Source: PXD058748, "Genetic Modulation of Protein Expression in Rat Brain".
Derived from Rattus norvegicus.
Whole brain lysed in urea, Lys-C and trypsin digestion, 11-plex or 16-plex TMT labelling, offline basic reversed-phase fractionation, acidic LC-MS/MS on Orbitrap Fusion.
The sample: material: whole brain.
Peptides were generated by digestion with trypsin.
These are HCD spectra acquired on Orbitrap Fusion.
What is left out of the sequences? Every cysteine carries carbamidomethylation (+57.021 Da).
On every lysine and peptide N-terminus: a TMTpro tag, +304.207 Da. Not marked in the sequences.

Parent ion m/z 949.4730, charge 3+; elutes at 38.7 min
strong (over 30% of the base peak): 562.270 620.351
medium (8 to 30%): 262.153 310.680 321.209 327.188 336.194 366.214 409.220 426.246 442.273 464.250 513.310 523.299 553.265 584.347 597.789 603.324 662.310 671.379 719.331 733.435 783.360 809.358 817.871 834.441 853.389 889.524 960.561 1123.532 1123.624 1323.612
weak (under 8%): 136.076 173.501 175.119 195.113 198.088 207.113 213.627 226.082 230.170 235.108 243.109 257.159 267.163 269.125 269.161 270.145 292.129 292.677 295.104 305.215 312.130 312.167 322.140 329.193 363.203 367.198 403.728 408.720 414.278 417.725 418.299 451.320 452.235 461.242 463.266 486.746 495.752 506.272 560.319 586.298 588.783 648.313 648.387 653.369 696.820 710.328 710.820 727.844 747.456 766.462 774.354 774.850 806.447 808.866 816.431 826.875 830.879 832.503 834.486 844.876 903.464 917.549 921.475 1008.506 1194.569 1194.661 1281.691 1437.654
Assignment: HAASYSSDAENQSAYAGVIPPPPGR - 0.99
Chemical formula: C118[13C]7H189N33[15N]2O41 | Calculated mass: 2845.3956 Da | Precursor error: +0.6 ppm | Share of listed intensity explained: 82% | Order not fixed by the main ion series: P23-G24
Fragment ions:
- 136.08: immonium Y
- 175.12: y1
- 195.11: PP internal
- 207.11: AY-CO internal
- 213.63: y4²⁺
- 235.11: AY internal
- 243.11: NQ internal
- 257.16: b2²⁺
- 262.15: y5²⁺
- 292.13: YAG internal
- 292.68: b3²⁺
- 305.22: whole tag
- 310.68: y6²⁺
- 312.17: y3-NH3
- 322.14: ASY internal
- 327.19: b4-H2O²⁺
- 329.19: y3
- 336.19: b4²⁺
- 408.72: b5-H2O²⁺
- 409.22: y4-NH3
- 414.28: a1
- 417.73: b5²⁺
- 426.25: y4
- 442.27: b1
- 452.24: b6-H2O²⁺
- 461.24: b6²⁺
- 495.75: b7-H2O²⁺
- 506.27: y5-NH3
- 513.31: b2
- 523.30: y5
- 553.27: b8-H2O²⁺
- 562.27: b8²⁺
- 584.35: b3
- 588.78: b9-H2O²⁺
- 597.79: b9²⁺
- 603.32: y6-NH3
- 620.35: y6
- 653.37: b4-H2O
- 662.31: b10²⁺
- 671.38: b4
- 710.33: b11-H2O²⁺
- 710.82: b11-NH3²⁺
- 719.33: b11²⁺
- 733.44: y7
- 774.35: b12-H2O²⁺
- 774.85: b12-NH3²⁺
- 783.36: b12²⁺
- 806.45: a5
- 816.43: b5-H2O
- 817.87: b13-H2O²⁺
- 826.88: b13²⁺
- 832.50: y8
- 834.44: b5
- 853.39: b14-H2O²⁺
- 889.52: y9
- 903.46: b6-H2O
- 921.48: b6
- 960.56: y10
- 1008.51: b7
- 1123.53: b8
- 1123.62: y11
- 1194.57: b9
- 1194.66: y12
- 1281.69: y13
- 1323.61: b10
- 1437.65: b11